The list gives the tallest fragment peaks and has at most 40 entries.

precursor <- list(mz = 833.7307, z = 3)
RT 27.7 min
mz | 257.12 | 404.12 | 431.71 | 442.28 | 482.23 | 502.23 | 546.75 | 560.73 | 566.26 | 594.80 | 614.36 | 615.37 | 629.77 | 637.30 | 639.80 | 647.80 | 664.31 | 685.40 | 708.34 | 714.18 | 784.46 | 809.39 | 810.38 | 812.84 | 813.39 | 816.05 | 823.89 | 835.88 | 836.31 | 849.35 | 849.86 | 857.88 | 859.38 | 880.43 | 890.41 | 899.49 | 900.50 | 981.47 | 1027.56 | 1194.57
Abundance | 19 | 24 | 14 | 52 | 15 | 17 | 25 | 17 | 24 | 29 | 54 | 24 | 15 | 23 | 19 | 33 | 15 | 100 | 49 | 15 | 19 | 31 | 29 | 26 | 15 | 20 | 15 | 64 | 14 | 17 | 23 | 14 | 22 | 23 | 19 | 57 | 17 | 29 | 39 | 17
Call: HTAANAAATATETTC[Carbamidomethyl]QDVAATPVAR
Posterior probability: 99%
Formula: C101H167N33O39S
Theoretical neutral mass: 2498.1820 Da
Mass error: -4.7 ppm
Explained intensity: 60%
From protein: Large ribosomal subunit protein mL65 (MRPS30, Q9NP92)
Position in protein: 19-43
Precursor neutral mass: 2498.170 Da
Cleavage: one end was not made by the enzyme
Annotation: 431.71 (b10-H2O^2+), 442.28 (y4), 482.23 (b11-H2O^2+), 546.75 (b12-H2O^2+), 566.26 (b6), 614.36 (y6), 637.30 (b7), 647.80 (b14-H2O^2+), 685.40 (y7), 708.34 (b8), 784.46 (y8), 809.39 (b9), 810.38 (y15^2+), 849.35 (b17-H2O^2+), 849.86 (b17-NH3^2+), 880.43 (b10), 899.49 (y9), 981.47 (b11), 1027.56 (y10)

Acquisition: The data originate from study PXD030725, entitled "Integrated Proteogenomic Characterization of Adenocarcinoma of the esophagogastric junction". The biological material was derived from Homo sapiens. Recorded for this sample: material: esophagogastric junction tissue. Cleavage enzyme: trypsin. Instrument for these spectra: autoflex.